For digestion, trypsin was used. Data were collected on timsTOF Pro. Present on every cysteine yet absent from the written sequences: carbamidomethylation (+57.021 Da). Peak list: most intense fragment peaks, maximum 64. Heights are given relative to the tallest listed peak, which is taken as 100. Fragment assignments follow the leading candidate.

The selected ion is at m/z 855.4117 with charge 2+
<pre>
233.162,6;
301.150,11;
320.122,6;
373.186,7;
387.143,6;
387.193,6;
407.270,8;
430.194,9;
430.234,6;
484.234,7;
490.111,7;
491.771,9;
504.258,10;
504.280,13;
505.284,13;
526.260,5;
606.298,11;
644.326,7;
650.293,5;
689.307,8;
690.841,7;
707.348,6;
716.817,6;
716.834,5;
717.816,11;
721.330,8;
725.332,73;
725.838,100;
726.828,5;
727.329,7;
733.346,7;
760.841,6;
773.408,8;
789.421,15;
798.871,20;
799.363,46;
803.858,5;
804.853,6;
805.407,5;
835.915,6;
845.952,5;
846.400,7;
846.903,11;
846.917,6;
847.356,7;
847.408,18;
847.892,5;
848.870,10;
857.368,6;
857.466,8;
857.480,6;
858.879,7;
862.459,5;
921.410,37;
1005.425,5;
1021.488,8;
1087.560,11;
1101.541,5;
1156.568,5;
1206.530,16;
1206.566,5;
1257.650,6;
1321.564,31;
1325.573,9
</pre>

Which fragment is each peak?
606.298	y5
721.330	y6 +D
921.410	y8 +AE
1206.530	y11 +GEV
1321.564	y12 +N[Deamidated]
725.332	y13++ +K
798.871	y14++ +F
504.280	b4
789.421	b7 +GEV
716.817	y13-NH3++
233.162	a2
846.400	precursor-H2O++
846.903	precursor-NH3++
301.150	int KN[Deamidated]G
430.194	int KN[Deamidated]GE
725.838	y13++ isotope
847.408	precursor-NH3++ isotope

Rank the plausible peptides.
IFKN[Deamidated]GEVAEDYNGPR
Confidence: 0.99

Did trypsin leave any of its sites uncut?
1 (after K3).